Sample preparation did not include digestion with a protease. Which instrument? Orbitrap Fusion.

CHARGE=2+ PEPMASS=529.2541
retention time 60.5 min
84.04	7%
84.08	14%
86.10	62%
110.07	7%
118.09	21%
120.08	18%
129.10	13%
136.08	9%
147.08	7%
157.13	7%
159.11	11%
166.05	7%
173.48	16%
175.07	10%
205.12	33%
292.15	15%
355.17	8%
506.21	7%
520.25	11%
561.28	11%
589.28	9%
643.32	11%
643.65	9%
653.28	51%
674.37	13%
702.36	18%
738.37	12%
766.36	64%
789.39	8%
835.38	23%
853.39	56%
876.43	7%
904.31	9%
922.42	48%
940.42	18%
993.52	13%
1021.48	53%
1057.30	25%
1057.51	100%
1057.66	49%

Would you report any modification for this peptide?
Yes, modified as follows: oxidation on M2.

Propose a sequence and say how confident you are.
RM[Oxidation]DSFLSSV
Assignment confidence: 99%
Competing matches: n/a

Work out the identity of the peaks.
immonium L/I	86.10
y1	118.09
immonium F	120.08
int. SS-CO	147.08
int. SS	175.07
y2	205.12
y3	292.15
b3-CH4SO	355.17
b4	506.21
precursor-H2O^2+	520.25
b5-CH4SO	589.28
b5	653.28
b6-CH4SO	702.36
a6	738.37
b6	766.36
b7-CH4SO	789.39
b7-H2O	835.38
b7	853.39
b8-CH4SO	876.43
b8-H2O	922.42
b8	940.42

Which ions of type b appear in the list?
b4, b5, b6, b7 and b8.

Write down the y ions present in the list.
y1, y2 and y3.

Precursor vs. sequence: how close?
Since the calculated m/z is 529.2528, the error works out to +2.5 ppm.

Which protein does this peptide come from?
DCC-interacting protein 13-beta (APPL2, Q8NEU8), residues 221 to 229.